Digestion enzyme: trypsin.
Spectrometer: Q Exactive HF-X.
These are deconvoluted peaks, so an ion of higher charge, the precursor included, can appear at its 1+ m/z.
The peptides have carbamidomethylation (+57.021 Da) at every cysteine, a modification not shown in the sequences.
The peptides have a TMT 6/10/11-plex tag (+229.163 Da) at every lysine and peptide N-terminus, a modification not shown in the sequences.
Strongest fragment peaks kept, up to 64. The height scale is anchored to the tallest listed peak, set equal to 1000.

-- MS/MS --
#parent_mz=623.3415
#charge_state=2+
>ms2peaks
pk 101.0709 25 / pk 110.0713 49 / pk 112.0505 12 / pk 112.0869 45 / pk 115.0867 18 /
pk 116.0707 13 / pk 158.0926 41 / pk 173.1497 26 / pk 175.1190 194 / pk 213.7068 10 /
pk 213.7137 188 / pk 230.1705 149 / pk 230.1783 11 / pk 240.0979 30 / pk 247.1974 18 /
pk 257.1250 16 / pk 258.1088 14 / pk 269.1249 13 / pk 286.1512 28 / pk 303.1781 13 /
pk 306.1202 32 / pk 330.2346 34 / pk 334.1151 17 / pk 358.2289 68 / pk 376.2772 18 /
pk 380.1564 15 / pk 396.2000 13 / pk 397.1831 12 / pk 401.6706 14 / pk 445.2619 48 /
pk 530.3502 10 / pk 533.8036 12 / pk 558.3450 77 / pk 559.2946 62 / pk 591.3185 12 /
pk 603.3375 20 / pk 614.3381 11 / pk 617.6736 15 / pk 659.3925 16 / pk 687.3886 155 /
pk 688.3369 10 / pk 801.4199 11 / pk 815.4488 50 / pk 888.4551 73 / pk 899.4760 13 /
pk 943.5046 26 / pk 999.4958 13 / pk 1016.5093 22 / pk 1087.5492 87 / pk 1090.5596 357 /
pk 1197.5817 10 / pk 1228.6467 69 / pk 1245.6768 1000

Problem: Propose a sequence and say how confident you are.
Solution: QSLEQQQR
ID confidence: high

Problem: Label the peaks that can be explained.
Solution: [(101.0709, "imm Q"), (112.0869, "imm R-NH3"), (158.0926, "y1-NH3"), (175.1190, "y1"), (230.1705, "cleaved tag"), (286.1512, "y2-NH3"), (303.1781, "y2"), (330.2346, "a1"), (358.2289, "b1"), (445.2619, "b2"), (530.3502, "a3"), (558.3450, "b3"), (559.2946, "y4"), (614.3381, "p-H2O++"), (659.3925, "a4"), (687.3886, "b4"), (688.3369, "y5"), (801.4199, "y6"), (815.4488, "b5"), (888.4551, "y7"), (943.5046, "b6"), (1245.6768, "p")]

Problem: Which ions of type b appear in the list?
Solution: b1, b2, b3, b4, b5 and b6.

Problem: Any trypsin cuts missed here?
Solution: Zero.